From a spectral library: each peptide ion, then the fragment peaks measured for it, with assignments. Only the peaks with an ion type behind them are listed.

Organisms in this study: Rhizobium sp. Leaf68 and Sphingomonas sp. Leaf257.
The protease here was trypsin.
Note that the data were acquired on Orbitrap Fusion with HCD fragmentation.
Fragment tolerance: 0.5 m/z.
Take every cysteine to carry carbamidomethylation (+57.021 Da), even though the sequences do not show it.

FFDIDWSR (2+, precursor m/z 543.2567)
159.1 = 0.04 imm. W; 175.1 = 0.07 y1; 262.2 = 0.04 y2
267.1 = 0.83 a2; 295.1 = 0.15 b2; 410.2 = 0.23 b3
411.2 = 0.03 b3 isotope; 448.2 = 0.36 y3; 449.1 = 0.05 y3 isotope
495.2 = 0.03 a4; 563.3 = 0.33 y4; 564.2 = 0.06 y4 isotope
676.3 = 0.40 y5; 677.3 = 0.05 y5 isotope; 791.4 = 1.00 y6
792.4 = 0.18 y6 isotope; 938.5 = 0.18 y7; 939.6 = 0.03 y7 isotope
Reliability: high, 99%

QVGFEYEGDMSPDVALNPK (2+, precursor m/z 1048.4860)
120.1 = 0.82 imm. F; 129.0 = 0.14 y1-18; 147.1 = 0.09 y1
200.1 = 0.61 a2; 210.2 = 0.11 b2-18; 226.2 = 0.14 y2-18
228.2 = 0.28 b2; 244.1 = 0.81 y2; 268.1 = 0.11 b3-17
285.1 = 0.20 b3; 341.2 = 0.19 y3-17; 358.2 = 0.52 y3
404.2 = 0.15 a4; 414.3 = 0.21 b4-18; 415.2 = 0.57 b4-17
416.3 = 0.14 b4-17 isotope; 432.1 = 0.20 b4; 471.3 = 0.18 y4
542.3 = 0.47 y5; 544.2 = 0.68 b5-17; 561.3 = 0.14 b5
641.4 = 0.22 y6; 706.3 = 0.09 b6-18; 707.4 = 0.16 b6-17
724.4 = 0.07 b6; 835.5 = 0.10 y8-18 or b7-18; 853.5 = 0.78 y8
854.5 = 0.23 y8 isotope; 940.5 = 0.55 y9; 941.5 = 0.15 y9 isotope
1007.4 = 0.09 b9-18; 1008.5 = 0.09 b9-17; 1039.8 = 1.00 parent-18(2+)
1071.5 = 0.27 y10; 1072.6 = 0.10 y10 isotope; 1243.6 = 0.09 y12
1244.6 = 0.07 y12 isotope
Reliability: high, 98%

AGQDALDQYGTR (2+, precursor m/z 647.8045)
129.1 = 0.17 b2; 175.1 = 0.12 y1; 229.1 = 0.07 a3
257.1 = 0.15 b3; 276.1 = 0.06 y2; 315.1 = 0.07 y3-18
333.2 = 0.32 y3; 354.2 = 0.11 b4-18; 355.2 = 0.11 b4-17
372.1 = 0.15 b4; 425.2 = 0.07 b5-18; 426.3 = 0.10 b5-17
443.2 = 0.14 b5; 496.3 = 0.33 y4; 556.2 = 0.07 b6
606.3 = 0.09 y5-18; 607.2 = 0.09 y5-17; 624.4 = 0.52 y5
625.2 = 0.11 y5 isotope; 638.9 = 0.11 parent-18(2+); 739.4 = 1.00 y6
740.4 = 0.11 y6 isotope; 852.4 = 0.75 y7; 853.4 = 0.18 y7 isotope
923.5 = 0.39 y8; 924.4 = 0.12 y8 isotope; 1038.5 = 0.45 y9
1039.4 = 0.10 y9 isotope
Reliability: high, 99%

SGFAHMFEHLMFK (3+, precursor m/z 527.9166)
110.2 = 0.20 imm. H; 117.1 = 0.16 a2; 120.1 = 1.00 imm. F
129.1 = 0.35 y1-18; 145.1 = 0.16 b2; 147.1 = 0.26 y1
269.1 = 0.10 y6(3+); 276.2 = 0.09 y2-18; 292.2 = 0.20 b3
294.2 = 0.32 y2; 338.2 = 0.16 y5(2+); 407.3 = 0.20 y3-18 or y9(3+)
425.2 = 0.24 y3; 480.2 = 0.09 y11(3+); 499.0 = 0.22 y12(3+)
521.9 = 0.14 parent-18(3+); 522.9 = 0.55 b9(2+); 538.4 = 0.24 y4
541.9 = 0.13 y8(2+); 579.4 = 0.29 b10(2+); 610.4 = 0.50 y9(2+)
631.3 = 0.08 b6; 644.9 = 0.08 b11(2+); 646.0 = 0.34 y10(2+)
658.4 = 0.12 y5-17; 675.4 = 0.16 y5; 719.5 = 0.17 y11(2+)
748.0 = 0.21 y12(2+); 804.4 = 0.09 y6; 907.4 = 0.13 b8
951.6 = 0.23 y7; 952.5 = 0.06 y7 isotope; 1044.4 = 0.07 b9
1082.5 = 0.20 y8; 1083.5 = 0.07 y8 isotope
Reliability: high, 99%